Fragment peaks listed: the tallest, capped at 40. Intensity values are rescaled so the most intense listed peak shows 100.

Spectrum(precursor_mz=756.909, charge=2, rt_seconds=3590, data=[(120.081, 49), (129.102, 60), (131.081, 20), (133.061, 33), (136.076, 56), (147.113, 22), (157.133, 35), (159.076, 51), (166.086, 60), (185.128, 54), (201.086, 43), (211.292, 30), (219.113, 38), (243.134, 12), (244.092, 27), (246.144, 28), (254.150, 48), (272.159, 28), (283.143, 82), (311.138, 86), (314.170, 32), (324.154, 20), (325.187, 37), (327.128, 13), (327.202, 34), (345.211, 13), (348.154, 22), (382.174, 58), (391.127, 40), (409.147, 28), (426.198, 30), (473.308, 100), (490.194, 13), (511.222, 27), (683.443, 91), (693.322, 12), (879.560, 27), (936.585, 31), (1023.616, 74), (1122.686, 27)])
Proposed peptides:
#1 N(deam)GAM(ox)VSGPVPLPTKK (0.95)
Calculated mass: 1511.8018 Da
Bonds covered: 8 of 14
Precursor neutral mass: 1511.803 Da
Stretches of unproven order: N1-A3, P8-V9, P10-L11, P12-K14
Ions assigned:
473.308 → y4
683.443 → y6
1023.616 → y10
129.102 → y1-H2O
254.150 → internal GPV
391.127 → b4
327.202 → internal PTK
936.585 → y9
426.198 → b5-CH4SO
1122.686 → y11
244.092 → b3
879.560 → y8
147.113 → y1
327.128 → b4-CH4SO
490.194 → b5

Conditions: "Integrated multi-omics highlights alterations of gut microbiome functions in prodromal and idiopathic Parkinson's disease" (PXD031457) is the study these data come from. Experimental condition: organism: human gut metagenome; material: feces; clinical group: idiopathic REM sleep behaviour disorder. Protease: trypsin. MS/MS acquired on Q Exactive HF.